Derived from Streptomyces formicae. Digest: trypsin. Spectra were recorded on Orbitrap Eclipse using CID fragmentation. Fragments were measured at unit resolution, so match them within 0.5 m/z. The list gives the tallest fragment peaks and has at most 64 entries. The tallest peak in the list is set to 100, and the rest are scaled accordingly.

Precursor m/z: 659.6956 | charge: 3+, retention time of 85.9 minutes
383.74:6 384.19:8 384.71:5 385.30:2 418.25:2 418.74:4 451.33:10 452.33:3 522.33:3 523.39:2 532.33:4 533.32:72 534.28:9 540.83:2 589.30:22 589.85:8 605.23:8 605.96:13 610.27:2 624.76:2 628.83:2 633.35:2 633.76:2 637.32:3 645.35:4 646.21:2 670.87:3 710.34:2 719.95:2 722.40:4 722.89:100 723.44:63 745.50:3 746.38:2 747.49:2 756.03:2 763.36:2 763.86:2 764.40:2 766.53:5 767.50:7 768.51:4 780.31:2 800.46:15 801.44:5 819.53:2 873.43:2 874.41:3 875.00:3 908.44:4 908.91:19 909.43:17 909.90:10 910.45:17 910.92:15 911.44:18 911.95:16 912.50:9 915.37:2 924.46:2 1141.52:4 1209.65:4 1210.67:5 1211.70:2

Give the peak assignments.
- 451.33: y1
- 637.32: y2
- 800.46: y3
- 1141.52: y6
- 722.89: y8^2
- 780.31: y9^2
- 533.32: b2
- 418.74: b4^2
- 589.30: b7^2
- 670.87: b8^2
- 763.86: b9^2
- 819.53: b4-NH3
- 452.33: y1 iso1
- 534.28: b2 iso1
- 801.44: y3 iso1

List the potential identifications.
(+304.21)-LDFRPEDYWK(+304.21), 0.99

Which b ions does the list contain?
b2, b4, b7, b8 and b9.